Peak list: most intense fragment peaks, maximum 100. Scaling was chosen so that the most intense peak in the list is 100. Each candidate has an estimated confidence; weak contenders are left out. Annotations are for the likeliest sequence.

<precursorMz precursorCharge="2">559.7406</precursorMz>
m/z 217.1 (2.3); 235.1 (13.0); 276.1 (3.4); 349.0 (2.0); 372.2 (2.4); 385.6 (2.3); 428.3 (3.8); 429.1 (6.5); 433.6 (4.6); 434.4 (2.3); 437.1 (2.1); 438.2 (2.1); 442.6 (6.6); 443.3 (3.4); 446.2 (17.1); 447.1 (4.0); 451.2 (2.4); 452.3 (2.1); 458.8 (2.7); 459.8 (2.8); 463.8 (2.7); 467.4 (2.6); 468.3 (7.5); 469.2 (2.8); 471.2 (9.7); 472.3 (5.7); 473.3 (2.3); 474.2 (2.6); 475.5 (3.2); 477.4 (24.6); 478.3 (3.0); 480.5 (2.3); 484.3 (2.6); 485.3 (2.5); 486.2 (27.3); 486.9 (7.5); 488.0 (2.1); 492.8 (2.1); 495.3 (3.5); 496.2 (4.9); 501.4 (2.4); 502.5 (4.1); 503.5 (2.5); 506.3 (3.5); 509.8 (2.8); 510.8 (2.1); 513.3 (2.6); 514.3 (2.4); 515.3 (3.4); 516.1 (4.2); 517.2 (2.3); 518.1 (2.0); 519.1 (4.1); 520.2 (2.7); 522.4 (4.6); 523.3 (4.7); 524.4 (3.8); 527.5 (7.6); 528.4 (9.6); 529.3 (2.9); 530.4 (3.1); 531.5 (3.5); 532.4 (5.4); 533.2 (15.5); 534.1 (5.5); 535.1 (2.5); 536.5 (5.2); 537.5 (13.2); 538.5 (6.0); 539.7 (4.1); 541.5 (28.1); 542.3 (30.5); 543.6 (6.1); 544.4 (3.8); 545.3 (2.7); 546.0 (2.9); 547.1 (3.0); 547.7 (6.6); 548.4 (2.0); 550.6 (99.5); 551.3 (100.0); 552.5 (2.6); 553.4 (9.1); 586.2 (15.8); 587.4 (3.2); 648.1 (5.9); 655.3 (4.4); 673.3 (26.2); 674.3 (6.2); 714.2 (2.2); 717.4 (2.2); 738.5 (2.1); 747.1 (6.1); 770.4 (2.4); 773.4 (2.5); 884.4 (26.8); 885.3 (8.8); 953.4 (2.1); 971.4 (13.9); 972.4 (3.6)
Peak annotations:
* 349.0 = y3
* 446.2 = y4
* 533.2 = y5
* 372.2 = b3
* 471.2 = b4
* 586.2 = b5
* 673.3 = b6
* 770.4 = b7
* 429.1 = y4-NH3
* 516.1 = y5-NH3
* 655.3 = b6-H2O
* 235.1 = y2 or b2
* 477.4 = y9-H2O^2+ or b9-H2O^2+
* 486.2 = y9^2+ or b9^2+
* 884.4 = y8 or b8
* 971.4 = b9 or y9
* 550.6 = prec-H2O^2+
* 447.1 = y4 M+1
* 534.1 = y5 M+1
* 587.4 = b5 M+1
* 674.3 = b6 M+1
Peptide candidates: {"FSHVDSPNSE": "confident"}
Modifications: none | Precursor error: -0.9 ppm | Cleavages seen: 5 of 9 | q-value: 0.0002 | Termini: one end was not made by the enzyme | Order not shown by the fragments: F1-H3, N8-E10

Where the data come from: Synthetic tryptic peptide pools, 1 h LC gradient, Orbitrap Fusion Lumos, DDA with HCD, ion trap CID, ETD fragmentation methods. Conditions of this sample: run type: standard; material: synthetic tryptic peptide pool. Fragmentation technique: CID. Fragment masses are of low resolution, good to about 0.5 m/z. Origin: chemical peptide synthesis.